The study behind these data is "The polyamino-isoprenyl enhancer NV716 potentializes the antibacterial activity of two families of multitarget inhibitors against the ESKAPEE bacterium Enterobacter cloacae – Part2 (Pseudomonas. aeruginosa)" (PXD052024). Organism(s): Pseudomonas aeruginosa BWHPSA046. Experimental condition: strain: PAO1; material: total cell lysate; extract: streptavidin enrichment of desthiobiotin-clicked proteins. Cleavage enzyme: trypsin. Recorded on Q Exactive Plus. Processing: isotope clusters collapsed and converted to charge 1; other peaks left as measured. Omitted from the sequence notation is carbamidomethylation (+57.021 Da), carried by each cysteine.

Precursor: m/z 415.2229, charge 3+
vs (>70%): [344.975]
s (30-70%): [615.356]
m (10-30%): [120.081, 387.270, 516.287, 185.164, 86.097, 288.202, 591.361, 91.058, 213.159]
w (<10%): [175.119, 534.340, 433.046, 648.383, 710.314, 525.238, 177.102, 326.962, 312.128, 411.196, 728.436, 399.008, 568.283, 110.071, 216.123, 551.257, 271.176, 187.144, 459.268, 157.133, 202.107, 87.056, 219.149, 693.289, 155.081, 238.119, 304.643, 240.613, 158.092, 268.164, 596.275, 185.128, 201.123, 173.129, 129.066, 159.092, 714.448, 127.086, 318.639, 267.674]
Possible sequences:
  SSHVNAGGFVLR [firm, 99%]
Precursor error: -0.0 ppm
Cleavages seen: 9 of 11
From protein: Glutaminase-asparaginase (ansB, Q9I407)
Protein positions: 305-316
Taxon: Pseudomonas aeruginosa
Neutral mass: 1242.647 Da
Identified fragments:
175.12 → y1
288.20 → y2
387.27 → y3
534.34 → y4
267.67 → y4(2+)
591.36 → y5
648.38 → y6
312.13 → b3
411.20 → b4
525.24 → b5
596.28 → b6
710.31 → b8
158.09 → y1-17
271.18 → y2-17
318.64 → b7-17(2+)
693.29 → b8-17
568.28 → a6
86.10 → Imm-L/I
87.06 → Imm-N
110.07 → Imm-H
120.08 → Imm-F